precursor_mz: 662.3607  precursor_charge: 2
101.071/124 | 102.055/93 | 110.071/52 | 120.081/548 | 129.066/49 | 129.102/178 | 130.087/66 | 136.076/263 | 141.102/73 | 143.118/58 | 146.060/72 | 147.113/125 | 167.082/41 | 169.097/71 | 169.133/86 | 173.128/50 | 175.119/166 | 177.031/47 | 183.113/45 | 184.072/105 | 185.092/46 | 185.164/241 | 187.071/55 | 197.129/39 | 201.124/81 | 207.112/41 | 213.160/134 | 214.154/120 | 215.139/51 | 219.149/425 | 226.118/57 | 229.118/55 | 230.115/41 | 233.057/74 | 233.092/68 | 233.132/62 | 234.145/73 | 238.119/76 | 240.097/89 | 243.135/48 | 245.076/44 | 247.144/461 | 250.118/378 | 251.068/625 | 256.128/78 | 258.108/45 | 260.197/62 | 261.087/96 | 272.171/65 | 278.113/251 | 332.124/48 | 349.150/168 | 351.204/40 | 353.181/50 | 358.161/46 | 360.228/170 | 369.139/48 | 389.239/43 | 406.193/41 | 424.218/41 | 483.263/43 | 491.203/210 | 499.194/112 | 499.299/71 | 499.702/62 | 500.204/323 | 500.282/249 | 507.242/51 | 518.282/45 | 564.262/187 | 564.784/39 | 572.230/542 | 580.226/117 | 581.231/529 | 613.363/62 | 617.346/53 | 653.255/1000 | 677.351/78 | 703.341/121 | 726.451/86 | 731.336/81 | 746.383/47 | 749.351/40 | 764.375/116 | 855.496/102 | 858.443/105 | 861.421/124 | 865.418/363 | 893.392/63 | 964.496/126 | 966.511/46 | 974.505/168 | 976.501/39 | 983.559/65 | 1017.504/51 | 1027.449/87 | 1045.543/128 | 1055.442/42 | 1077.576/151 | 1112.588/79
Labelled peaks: 147.113 [y1 +K]; 234.145 [y2 +S]; 406.193 [y4 +GD]; 507.242 [y5 +T]; 564.262 [y6 +G]; 677.351 [y7 +I]; 764.375 [y8 +S]; 865.418 [y9 +T]; 964.496 [y10 +V]; 1077.576 [y11 +L]; 247.144 [b2 +FV]; 360.228 [b3 +L]; 129.102 [y1-H2O]; 130.087 [y1-NH3]; 219.149 [a2]; 120.081 [imm. F]
Likeliest peptide: FVLVTSIGTGDSK - very strong, 99%
Elemental formula: C59H98N14O20; Monoisotopic mass: 1322.7082 Da; Intensity explained: 24%; Bond coverage: 10 of 12; Protein: NAD(P)-binding domain-containing protein (D9Q98_002574, A0A9D4YZE6); Species: Chlorella vulgaris; Neutral mass: 1322.707 Da; Order not fixed by the main ion series: F1-V2, G10-D11

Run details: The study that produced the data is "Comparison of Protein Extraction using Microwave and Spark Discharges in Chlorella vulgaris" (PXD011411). Taxonomy: Chlorella vulgaris. Conditions of this sample: material: whole cells; treatment: spark discharge; extract: pellet; time: directly processed. Peptides were produced with trypsin as the protease. Spectra were recorded on Q Exactive using HCD fragmentation.